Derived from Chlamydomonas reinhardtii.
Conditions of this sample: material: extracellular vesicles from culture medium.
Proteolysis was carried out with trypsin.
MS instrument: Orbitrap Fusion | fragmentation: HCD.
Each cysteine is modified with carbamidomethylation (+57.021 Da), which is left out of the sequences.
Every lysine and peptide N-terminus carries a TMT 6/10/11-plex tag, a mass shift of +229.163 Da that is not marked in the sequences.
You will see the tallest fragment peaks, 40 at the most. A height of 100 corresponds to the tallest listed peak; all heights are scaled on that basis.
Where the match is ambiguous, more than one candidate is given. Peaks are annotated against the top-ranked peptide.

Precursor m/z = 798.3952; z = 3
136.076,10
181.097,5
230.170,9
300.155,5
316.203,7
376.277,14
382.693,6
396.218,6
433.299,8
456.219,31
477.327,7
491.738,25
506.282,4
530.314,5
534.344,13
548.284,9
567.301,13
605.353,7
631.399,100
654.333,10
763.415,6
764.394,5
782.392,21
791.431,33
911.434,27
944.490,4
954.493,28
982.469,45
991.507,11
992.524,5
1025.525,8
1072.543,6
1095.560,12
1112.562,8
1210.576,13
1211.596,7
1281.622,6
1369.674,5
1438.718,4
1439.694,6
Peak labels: y1 376.277 | y2 477.327 | y3 534.344 | y4 631.399 | y4++ 316.203 | y5 791.431 | y5++ 396.218 | y6 954.493 | y7 1025.525 | y8 1112.562 | b3 567.301 | b4 654.333 | b5 782.392 | b6 911.434 | b7 982.469 | b8 1095.560 | b9 1210.576 | b10 1281.622 | b12 1439.694 | internal ALD 300.155 | imm(Y) 136.076 | whole tag 230.170
What it could be:
#1 SSYSQEALDASAYCPGTK (prob. 0.99)
Mods: only the fixed ones | Chemical formula: C97[13C]8H163N23[15N]2O36S | Bonds covered: 15 of 17 | Taxon: Chlamydomonas reinhardtii | Measured neutral mass: 2392.164 Da | Residues the ladder does not order: S1-Y3